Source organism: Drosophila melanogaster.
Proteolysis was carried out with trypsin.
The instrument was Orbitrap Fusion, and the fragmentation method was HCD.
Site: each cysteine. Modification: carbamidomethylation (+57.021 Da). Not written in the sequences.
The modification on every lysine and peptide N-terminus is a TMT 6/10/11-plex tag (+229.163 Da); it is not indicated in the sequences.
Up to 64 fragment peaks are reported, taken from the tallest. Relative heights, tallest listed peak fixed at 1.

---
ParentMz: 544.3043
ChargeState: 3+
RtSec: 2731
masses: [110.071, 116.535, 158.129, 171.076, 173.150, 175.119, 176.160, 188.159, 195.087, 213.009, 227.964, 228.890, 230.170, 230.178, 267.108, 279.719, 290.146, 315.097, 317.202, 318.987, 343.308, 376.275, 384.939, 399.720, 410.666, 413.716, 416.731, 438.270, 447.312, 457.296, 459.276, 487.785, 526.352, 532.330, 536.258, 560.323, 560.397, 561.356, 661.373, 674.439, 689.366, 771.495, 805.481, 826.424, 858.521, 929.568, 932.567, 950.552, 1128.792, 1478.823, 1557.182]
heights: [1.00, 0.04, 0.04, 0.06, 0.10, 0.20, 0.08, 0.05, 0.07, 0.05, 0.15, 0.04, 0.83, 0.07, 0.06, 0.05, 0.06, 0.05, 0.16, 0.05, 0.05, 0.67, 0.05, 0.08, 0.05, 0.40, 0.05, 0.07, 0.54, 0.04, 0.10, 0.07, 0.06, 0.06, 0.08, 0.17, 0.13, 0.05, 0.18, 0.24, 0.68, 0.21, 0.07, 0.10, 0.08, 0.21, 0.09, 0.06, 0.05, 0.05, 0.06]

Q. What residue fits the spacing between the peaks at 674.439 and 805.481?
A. The gap amounts to 131.042; the matching residue is methionine (M) at residue mass 131.040.

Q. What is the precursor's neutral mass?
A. Evaluating 3 × (m/z − 1.00728) gives 1629.891 Da.

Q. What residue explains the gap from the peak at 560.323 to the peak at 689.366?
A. Subtraction gives 129.043, which matches the residue mass of glutamate (E) (129.043).

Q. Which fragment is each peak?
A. 376.28 = y1, 447.31 = y2, 560.40 = y3, 674.44 = y4, 805.48 = y5, 459.28 = b2, 560.32 = b3, 689.37 = b4, 826.42 = b5, 413.72 = b5++, 536.26 = b7++, 532.33 = a3, 661.37 = a4, 267.11 = internal-EH, 110.07 = imm. H, 230.17 = whole tag

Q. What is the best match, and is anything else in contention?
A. TQTEHMNLAK
Estimated probability: 0.99
Alternatives: none in contention

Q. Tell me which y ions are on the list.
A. y1, y2, y3, y4 and y5.

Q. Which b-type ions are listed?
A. b2, b3, b4, b5 and b7.

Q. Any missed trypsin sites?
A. There are none.

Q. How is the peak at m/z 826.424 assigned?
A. m/z 826.424 is due to b5, that is, the first 5 residues (TQTEH), charge 1+.